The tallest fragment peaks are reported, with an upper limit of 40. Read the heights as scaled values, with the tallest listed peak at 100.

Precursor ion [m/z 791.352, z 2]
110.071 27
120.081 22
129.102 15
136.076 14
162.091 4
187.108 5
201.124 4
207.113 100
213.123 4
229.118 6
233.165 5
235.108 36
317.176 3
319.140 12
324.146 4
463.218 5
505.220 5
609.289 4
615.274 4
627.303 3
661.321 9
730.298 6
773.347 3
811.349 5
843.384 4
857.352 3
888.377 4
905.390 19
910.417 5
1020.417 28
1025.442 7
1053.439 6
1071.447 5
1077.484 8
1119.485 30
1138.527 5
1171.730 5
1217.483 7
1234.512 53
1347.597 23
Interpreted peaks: 319.140 -> y2+; 505.220 -> y3+; 661.321 -> y4+; 905.390 -> y6+; 1020.417 -> y7+; 1119.485 -> y8+; 1234.512 -> y9+; 1347.597 -> y10+; 235.108 -> b2+; 463.218 -> b4+; 1077.484 -> b9+; 1217.483 -> y9-NH3+; 207.113 -> a2+; 201.124 -> int ID-CO; 229.118 -> int ID; 324.146 -> int WH; 609.289 -> int ERWH; 110.071 -> immonium H; 120.081 -> immonium F; 136.076 -> immonium Y
What it could be:
  SFIDVDDERWHY | high, 99%
Modified residues: none | Elemental formula: C72H96N18O23 | Monoisotopic mass: 1580.6896 Da | Explained intensity: 80% | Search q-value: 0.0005 | Source protein: Histone acetyltransferase type B catalytic subunit (HAT1, O14929) | Residues: 190-201 | Taxon: Homo sapiens | Measured neutral mass: 1580.689 Da

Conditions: The material is from Homo sapiens. Experimental condition: material: lung tumor tissue; clinical group: non-small cell lung carcinoma; extract: MHC class I immunoprecipitation (W6/32), eluted peptides. A protease was not used on the sample before the peptides were measured. The instrument in this experiment was orbitrap.